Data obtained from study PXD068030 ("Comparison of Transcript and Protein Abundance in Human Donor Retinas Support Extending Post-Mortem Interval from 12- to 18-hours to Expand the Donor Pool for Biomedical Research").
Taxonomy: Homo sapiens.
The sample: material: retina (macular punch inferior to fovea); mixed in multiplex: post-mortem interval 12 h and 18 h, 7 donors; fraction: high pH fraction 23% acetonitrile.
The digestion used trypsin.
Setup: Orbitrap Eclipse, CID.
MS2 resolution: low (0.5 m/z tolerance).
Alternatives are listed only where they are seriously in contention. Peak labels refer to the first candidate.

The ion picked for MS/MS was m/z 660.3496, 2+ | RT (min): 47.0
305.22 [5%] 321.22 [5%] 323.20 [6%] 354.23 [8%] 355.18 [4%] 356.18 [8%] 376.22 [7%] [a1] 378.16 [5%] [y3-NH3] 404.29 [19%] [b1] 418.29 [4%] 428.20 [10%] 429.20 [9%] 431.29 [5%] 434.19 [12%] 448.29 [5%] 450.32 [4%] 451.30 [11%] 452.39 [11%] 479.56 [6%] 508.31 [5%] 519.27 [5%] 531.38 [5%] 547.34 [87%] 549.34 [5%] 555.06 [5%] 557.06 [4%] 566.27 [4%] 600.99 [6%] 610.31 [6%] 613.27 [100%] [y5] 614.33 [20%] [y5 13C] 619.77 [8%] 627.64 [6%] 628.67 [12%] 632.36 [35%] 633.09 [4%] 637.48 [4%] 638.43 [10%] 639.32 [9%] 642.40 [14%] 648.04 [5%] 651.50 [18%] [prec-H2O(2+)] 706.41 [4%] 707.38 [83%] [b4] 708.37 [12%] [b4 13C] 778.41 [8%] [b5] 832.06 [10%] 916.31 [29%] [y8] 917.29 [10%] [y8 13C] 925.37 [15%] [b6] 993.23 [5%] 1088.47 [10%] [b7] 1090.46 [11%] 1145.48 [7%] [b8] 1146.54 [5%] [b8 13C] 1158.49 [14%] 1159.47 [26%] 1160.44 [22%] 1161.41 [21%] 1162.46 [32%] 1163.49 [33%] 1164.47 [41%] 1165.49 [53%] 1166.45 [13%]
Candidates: {"(+304.21)-VSTDAFYGR": "almost certain, 98%"}
Chemical formula: C53[13C]7H91N13[15N]2O18
Theoretical neutral mass: 1318.6842 Da
Protein's organism: Homo sapiens
Order not fixed by the main ion series: S2-D4